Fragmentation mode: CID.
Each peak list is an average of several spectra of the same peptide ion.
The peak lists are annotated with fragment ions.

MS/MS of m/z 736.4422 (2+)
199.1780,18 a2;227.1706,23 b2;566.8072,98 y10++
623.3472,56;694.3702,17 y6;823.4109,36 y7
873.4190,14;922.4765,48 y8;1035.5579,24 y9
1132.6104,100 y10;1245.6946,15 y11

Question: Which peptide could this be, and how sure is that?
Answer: LILPLVEAFESIK
Match confidence: almost certain, 99%

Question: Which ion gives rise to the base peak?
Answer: The peak at m/z 1132.6104 comes from y10, that is, the last 10 residues (PLVEAFESIK), charge 1+.